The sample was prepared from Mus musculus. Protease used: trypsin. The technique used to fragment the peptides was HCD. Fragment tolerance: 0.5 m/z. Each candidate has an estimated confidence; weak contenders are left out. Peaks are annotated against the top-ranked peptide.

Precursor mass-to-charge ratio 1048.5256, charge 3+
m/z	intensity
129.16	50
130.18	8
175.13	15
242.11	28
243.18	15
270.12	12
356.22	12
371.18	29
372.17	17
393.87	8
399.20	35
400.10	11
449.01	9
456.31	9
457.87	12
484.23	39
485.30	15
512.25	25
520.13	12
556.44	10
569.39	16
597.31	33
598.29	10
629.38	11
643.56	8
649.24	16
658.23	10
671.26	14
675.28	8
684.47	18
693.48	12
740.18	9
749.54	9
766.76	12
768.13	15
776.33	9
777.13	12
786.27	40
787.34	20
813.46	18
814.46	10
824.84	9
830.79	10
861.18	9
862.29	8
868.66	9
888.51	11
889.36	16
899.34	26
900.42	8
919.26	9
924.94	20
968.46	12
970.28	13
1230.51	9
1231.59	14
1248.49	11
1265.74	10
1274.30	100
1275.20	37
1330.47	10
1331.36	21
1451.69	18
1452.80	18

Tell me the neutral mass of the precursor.
Neutral mass = 3 × (m/z − 1.00728) = 3142.555 Da.

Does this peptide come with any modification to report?
Yes, this peptide carries carbamidomethylation on C26.

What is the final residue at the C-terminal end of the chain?
Arginine, R.

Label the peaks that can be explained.
175.13 y1 +R
449.01 y3 +C(+57.02)N
520.13 y4 +A
649.24 y5 +E
786.27 y6 +H
393.87 y6^2
899.34 y7 +L
970.28 y8 +A
629.38 y10^2 +WT
693.48 y12^2 +AG
766.76 y13^2 +F
824.84 y14^2 +D
888.51 y15^2 +K
1230.51 y22^2
1274.30 y23^2 +S
1330.47 y24^2 +I
1451.69 y26^2 +EL
242.11 b2 +IK
371.18 b3 +E
484.23 b4 +L
597.31 b5 +I
684.47 b6 +S
813.46 b7 +E
456.31 a4
569.39 a5 or b11-H2O^2
485.30 b4 13C
598.29 b5 13C
787.34 y6 13C
814.46 b7 13C
900.42 y7 13C

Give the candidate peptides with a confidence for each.
IKELISEGADVNVKDFAGWTALHEAC(+57.02)NR
Posterior probability: 0.99
Alternative assignments: -

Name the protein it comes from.
Ankyrin repeat domain-containing protein 11 (Ankrd11, E9Q4F7), residues 184 to 211.